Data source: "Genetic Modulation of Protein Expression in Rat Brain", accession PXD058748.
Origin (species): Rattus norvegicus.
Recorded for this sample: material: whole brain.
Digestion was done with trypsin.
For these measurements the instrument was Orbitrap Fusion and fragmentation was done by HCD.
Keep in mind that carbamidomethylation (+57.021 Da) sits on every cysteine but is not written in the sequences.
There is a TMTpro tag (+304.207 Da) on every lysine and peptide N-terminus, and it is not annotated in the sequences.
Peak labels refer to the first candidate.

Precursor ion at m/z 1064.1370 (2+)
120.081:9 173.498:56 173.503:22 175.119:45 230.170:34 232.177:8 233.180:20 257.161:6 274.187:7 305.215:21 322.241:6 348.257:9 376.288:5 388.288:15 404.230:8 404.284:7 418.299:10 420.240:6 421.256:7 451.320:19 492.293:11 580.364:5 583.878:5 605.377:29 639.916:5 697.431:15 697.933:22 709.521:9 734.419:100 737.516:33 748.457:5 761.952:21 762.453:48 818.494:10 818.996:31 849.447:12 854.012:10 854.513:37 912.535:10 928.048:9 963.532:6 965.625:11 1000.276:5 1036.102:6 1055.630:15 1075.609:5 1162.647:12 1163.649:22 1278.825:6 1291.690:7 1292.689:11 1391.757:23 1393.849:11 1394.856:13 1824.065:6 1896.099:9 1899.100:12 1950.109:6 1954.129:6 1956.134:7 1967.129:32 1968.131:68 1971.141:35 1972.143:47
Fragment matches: Imm-F = 120.081; y1 = 175.119; y2-NH3 = 257.161; y2 = 274.187; whole tag = 305.215; y3-NH3 = 404.230; y3 = 421.256; y4 = 492.293; y5 = 605.377; b6(2+) = 639.916; b7(2+) = 697.431; b7(2+)+i = 697.933; a1 = 709.521; y6 = 734.419; b1 = 737.516; b8(2+) = 761.952; b9(2+) = 818.494; y7 = 849.447; b10(2+) = 854.012; b3 = 965.625; precursor-NH3(2+) = 1055.630; y9 = 1075.609; y10 = 1162.647; b6 = 1278.825; y11 = 1291.690; y11+i = 1292.689; b7 = 1393.849; b7+i = 1394.856
Top candidate: KVESLLDELAFVR
Match confidence: 99%
PTMs: only the fixed ones | Chemical formula: C85[13C]14H165N19[15N]4O27 | Precursor error: -0.1 ppm | Explained intensity: 42% | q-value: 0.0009 | From protein: Alpha-internexin (Ina, P23565) | Position in protein: 216-228 | Precursor neutral mass: 2126.259 Da | Order taken from the database: none